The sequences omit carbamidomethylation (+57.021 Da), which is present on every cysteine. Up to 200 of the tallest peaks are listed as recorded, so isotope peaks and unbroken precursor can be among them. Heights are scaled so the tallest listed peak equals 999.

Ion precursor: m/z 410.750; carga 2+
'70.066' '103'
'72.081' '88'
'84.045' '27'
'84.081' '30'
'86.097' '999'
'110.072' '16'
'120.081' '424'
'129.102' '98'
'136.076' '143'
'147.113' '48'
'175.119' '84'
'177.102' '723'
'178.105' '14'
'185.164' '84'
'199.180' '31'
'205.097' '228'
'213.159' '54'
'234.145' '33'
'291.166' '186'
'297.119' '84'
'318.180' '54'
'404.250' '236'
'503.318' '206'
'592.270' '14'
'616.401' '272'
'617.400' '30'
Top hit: GFLVLGSK (high)
Modifications: none
Monoisotopic mass: 819.4854 Da
Matched intensity: 88%
Bonds covered: 6 of 7
From protein: Putative methyltransferase Cher3 (cheR3, Q88GG4)
Protein positions: 241-248
Protein's organism: Pseudomonas putida
Fragment matches:
| m/z | ion |
|---|---|
| 72.081 | V immonium |
| 84.081 | K-NH3 immonium |
| 86.097 | L/I immonium |
| 120.081 | F immonium |
| 129.102 | y1-H2O |
| 147.113 | y1 |
| 177.102 | a2 |
| 178.105 | a2 M+1 |
| 185.164 | int LV-CO |
| 205.097 | b2 |
| 213.159 | int LV |
| 234.145 | y2 |
| 291.166 | y3 |
| 318.180 | b3 |
| 404.250 | y4 |
| 503.318 | y5 |
| 616.401 | y6 |
| 617.400 | y6 M+1 |

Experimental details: Sampled organism(s): Pseudomonas putida KT2440. Sample conditions: strain: PaW85 (KT2440 isogenic); material: whole cells; genotype: truA deletion; medium: M9 glucose + casamino acids; time: mid-log phase. The digest was prepared with trypsin. The instrument was LTQ Orbitrap XL.